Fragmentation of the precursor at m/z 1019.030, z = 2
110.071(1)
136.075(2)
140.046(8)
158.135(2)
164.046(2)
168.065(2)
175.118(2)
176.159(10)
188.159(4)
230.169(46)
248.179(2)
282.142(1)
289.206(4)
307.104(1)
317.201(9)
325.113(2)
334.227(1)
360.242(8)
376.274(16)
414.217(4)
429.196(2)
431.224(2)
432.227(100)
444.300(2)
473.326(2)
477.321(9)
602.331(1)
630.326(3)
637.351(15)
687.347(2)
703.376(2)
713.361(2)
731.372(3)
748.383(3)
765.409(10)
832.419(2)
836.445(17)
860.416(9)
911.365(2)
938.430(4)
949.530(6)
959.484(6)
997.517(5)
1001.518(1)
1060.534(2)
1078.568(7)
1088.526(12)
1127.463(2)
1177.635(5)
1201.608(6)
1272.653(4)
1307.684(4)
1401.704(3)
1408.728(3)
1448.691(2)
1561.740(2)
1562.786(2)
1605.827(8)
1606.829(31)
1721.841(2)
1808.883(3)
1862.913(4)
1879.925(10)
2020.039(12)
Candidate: [TMT6plex]-SDPTTEVEIAQC[Carbamidomethyl]TK[TMT6plex]
Est. probability: 99%
Other contenders: none
Bond coverage: 12 of 13; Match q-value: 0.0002; Protein: cAMP-dependent protein kinase type II regulatory subunit (NEMVEDRAFT_v1g169332, A7SDH8); Organism: Nematostella vectensis; Precursor neutral mass: 2036.045 Da; Residues whose order the peaks leave open: P3-T4
Fragment matches: 376.274: y1 | 477.321: y2 | 637.351: y3 | 765.409: y4 | 836.445: y5 | 949.530: y6 | 1078.568: y7 | 1177.635: y8 | 1605.827: y12 | 317.201: b1 | 432.227: b2 | 630.326: b4 | 731.372: b5 | 860.416: b6 | 959.484: b7 | 1088.526: b8 | 1201.608: b9 | 1272.653: b10 | 748.383: y4-NH3 | 414.217: b2-H2O | 713.361: b5-H2O | 289.206: a1 | 602.331: a4 | 703.376: a5 | 832.419: a6 | 1060.534: a8 | 429.196: internal PTTE | 230.169: tag ion

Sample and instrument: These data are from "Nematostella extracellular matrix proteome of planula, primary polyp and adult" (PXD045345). Species of origin: Nematostella vectensis. Conditions of this sample: material: decellularized mesoglea (extracellular matrix). Enzymatic digestion was performed using trypsin. The mass spectrometer was Q Exactive.